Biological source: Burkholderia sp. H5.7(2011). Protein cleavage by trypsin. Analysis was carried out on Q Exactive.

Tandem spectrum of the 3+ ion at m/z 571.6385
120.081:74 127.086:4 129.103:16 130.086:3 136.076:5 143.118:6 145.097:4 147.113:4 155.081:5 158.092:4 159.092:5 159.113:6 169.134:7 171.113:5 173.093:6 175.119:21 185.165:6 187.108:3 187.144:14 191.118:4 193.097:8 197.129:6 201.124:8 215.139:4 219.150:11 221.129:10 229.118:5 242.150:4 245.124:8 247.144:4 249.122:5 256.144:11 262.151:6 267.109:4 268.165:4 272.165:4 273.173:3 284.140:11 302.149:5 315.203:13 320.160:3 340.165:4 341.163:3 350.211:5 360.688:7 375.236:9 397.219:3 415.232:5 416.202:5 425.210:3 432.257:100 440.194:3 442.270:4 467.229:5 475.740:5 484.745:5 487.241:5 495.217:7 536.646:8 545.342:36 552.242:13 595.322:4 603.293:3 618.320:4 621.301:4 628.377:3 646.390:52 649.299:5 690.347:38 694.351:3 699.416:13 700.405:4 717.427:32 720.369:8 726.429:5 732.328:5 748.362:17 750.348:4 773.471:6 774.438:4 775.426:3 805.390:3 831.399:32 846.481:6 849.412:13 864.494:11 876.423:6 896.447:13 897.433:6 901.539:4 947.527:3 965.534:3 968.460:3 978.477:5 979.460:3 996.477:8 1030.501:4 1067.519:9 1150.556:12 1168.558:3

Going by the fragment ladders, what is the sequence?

The precursor at m/z 571.6385, charge 3+, has a neutral mass of 1711.894 Da.

Series: y; read from: C-terminus; start: water plus a proton (19.018):
y1 175.119: +156.101 = R
y2 262.151: +87.032 = S
y3 375.236: +113.085 = L/I
y4 432.257: +57.021 = G
y5 545.342: +113.085 = L/I
y6 646.390: +101.048 = T
y7 717.427: +71.037 = A
y8 864.494: +147.067 = F
y9 965.534: +101.040 = T
From: last y ion; to: whole peptide (MH+); difference: 747.37 = residues not identified by this step

b ions: N-terminus first, starting mass one proton (1.007):
b2 229.118: +228.111 = maybe D + L/I, or E + V, or M + P; order not shown
b4 495.217: +266.099 = maybe E + H; order not shown
b5 552.242: +57.025 = G
b6 649.299: +97.057 = P
b7 748.362: +99.063 = V
b8 849.412: +101.050 = T
b9 996.477: +147.065 = F
b10 1067.519: +71.042 = A
b11 1168.558: +101.039 = T

That gives (228.111 Da)(266.099 Da)GPVTFATLGLSR; these steps do not settle the rest. Each L may be isoleucine.

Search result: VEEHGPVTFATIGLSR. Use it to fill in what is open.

228.111 Da is VE, whose residues add up to 228.111.
266.099 Da is EH, whose residues add up to 266.102.
Its calculated mass is 1711.889 Da, and the precursor gives 1711.894.

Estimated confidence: 99%
What each peak is:
m/z 175.119: y1
m/z 262.151: y2
m/z 375.236: y3
m/z 432.257: y4
m/z 545.342: y5
m/z 273.173: y5^2
m/z 646.390: y6
m/z 717.427: y7
m/z 864.494: y8
m/z 965.534: y9
m/z 229.118: b2
m/z 495.217: b4
m/z 552.242: b5
m/z 649.299: b6
m/z 748.362: b7
m/z 849.412: b8
m/z 425.210: b8^2
m/z 996.477: b9
m/z 1067.519: b10
m/z 1168.558: b11
m/z 158.092: y1-17
m/z 245.124: y2-17
m/z 415.232: y4-17
m/z 628.377: y6-18
m/z 699.416: y7-18
m/z 700.405: y7-17
m/z 350.211: y7-18^2
m/z 846.481: y8-18
m/z 947.527: y9-18
m/z 831.399: b8-18
m/z 416.202: b8-18^2
m/z 978.477: b9-18
m/z 1150.556: b11-18
m/z 201.124: a2
m/z 467.229: a4
m/z 621.301: a6
m/z 720.369: a7
m/z 127.086: int. GP-28
m/z 145.097: int. AT-28
m/z 155.081: int. GP
m/z 169.134: int. PV-28
m/z 173.093: int. AT
m/z 187.144: int. TI-28
m/z 197.129: int. PV
m/z 215.139: int. TI
m/z 221.129: int. TF-28
m/z 249.122: int. TF
m/z 267.109: int. EH
m/z 302.149: int. TFA-18
m/z 320.160: int. TFA
m/z 120.081: Imm-F
Apparently also in the isolation window: LGPWPYDPAK [z=2] - y1 147.113, b2 171.113, b3 268.165, y3 315.203, y6 690.347, y7 876.423, y9 1030.501